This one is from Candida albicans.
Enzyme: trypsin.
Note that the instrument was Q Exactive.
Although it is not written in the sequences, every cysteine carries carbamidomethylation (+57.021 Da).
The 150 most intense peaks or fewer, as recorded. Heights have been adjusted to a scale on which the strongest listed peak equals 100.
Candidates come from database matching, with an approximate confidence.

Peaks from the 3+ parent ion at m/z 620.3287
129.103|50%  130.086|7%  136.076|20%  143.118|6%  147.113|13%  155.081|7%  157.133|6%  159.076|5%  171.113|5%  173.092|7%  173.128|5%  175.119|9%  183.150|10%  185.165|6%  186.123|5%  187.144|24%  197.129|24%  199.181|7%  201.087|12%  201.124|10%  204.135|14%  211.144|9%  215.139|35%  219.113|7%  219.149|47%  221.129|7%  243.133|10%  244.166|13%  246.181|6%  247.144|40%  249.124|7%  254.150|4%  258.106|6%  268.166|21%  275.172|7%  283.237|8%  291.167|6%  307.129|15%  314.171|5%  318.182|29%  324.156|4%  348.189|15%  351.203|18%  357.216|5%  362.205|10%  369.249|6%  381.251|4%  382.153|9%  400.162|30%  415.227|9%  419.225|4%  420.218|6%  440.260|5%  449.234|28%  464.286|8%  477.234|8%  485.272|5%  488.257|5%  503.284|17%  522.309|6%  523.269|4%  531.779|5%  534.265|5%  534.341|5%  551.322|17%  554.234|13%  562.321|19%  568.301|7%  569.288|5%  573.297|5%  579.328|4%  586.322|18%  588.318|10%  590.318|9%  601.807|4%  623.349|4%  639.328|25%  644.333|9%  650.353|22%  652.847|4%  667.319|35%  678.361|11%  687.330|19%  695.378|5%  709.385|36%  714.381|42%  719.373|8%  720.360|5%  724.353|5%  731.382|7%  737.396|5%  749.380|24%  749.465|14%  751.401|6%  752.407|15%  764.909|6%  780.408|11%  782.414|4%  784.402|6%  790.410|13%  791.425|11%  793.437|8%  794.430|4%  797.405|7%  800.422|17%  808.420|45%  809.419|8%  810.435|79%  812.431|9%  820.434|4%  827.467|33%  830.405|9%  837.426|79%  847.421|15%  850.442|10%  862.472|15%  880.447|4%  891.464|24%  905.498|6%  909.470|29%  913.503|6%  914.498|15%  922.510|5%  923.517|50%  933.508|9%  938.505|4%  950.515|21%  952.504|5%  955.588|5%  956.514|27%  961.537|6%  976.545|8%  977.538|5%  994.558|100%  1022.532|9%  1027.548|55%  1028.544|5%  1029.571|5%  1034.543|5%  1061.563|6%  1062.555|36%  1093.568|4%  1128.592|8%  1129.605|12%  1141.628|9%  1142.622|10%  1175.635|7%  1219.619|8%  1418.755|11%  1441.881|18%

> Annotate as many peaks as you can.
[(147.113, "y1"), (246.181, "y2"), (503.284, "y4"), (650.353, "y5"), (751.401, "y6"), (808.420, "y7"), (909.470, "y8"), (400.162, "b3"), (554.234, "b5"), (667.319, "b6"), (780.408, "b7"), (837.426, "b8"), (950.515, "b9"), (129.103, "y1-H2O"), (130.086, "y1-NH3"), (357.216, "y3-NH3"), (485.272, "y4-H2O"), (790.410, "y7-H2O"), (891.464, "y8-H2O"), (1061.563, "y10-H2O"), (1062.555, "y10-NH3"), (531.779, "y10-NH3(2+)"), (1175.635, "y11-NH3"), (588.318, "y11-NH3(2+)"), (382.153, "b3-H2O"), (639.328, "a6"), (752.407, "a7"), (922.510, "a9"), (268.166, "internal PGI"), (381.251, "internal PGII"), (809.419, "y7 iso1")]

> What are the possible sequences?
1) DFHPGIIGLTGTFEQVK, 0.99
Another precursor seems to contribute: VFALTFLSSGAK (2+), giving b2 247.144, y3 275.172, b3 318.182, y4 362.205, y5 449.234, y6 562.321, y7 709.385, y8 810.435, y9 923.517, y10 994.558, y11 1141.628